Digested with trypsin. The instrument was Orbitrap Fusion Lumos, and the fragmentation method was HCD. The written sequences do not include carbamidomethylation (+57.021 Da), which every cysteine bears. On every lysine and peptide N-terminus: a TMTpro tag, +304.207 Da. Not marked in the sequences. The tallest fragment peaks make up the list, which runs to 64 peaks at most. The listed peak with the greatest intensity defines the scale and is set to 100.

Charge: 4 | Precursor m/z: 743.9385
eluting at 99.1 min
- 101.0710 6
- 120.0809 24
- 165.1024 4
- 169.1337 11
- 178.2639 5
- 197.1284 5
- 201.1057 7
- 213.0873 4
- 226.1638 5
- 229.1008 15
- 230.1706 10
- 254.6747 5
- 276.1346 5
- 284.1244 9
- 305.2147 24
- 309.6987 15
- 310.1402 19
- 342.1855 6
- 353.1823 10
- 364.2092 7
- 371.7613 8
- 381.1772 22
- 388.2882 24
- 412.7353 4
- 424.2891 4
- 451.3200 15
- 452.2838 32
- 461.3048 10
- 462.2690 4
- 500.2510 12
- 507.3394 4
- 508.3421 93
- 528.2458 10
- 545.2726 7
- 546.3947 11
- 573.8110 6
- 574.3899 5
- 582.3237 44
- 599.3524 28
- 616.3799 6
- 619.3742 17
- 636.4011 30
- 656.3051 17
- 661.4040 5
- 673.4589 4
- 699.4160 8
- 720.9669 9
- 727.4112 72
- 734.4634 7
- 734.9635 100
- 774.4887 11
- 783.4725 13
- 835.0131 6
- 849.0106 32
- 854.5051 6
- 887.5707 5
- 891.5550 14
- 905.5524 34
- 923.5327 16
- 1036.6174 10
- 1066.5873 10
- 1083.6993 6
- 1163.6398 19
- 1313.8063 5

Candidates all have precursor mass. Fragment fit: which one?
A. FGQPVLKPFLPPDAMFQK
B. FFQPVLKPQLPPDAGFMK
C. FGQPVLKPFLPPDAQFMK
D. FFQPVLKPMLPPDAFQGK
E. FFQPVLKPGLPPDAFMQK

It is D, FFQPVLKPMLPPDAFQGK. Matched b and y ion counts: 3 for A, 8 for B, 3 for C, 18 for D and 8 for E.

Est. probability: 0.99
Peak annotations:
mz,ion
101.0710,imm. Q
120.0809,imm. F
169.1337,internal PV-CO
197.1284,internal PV
201.1057,internal PM-CO
213.0873,internal PD
226.1638,y1++
229.1008,internal PM
254.6747,y2++
276.1346,internal FQ
284.1244,internal PDA
305.2147,intact tag
310.1402,internal PPD
342.1855,internal PML
381.1772,internal PPDA
424.2891,a1+
451.3200,y1+
452.2838,b1+
508.3421,y2+
528.2458,internal PPDAF
546.3947,internal LK
573.8110,y8-NH3++
582.3237,y8++
599.3524,b2+
619.3742,y3-NH3+
636.4011,y3+
656.3051,internal PPDAFQ
661.4040,internal KPM
699.4160,a3+
727.4112,b3+
734.9635,b7++
774.4887,b8-H2O++
783.4725,y4+
849.0106,b9++
854.5051,y5+
905.5524,b10++
923.5327,b5+
1036.6174,b6+
1066.5873,y7+
1163.6398,y8+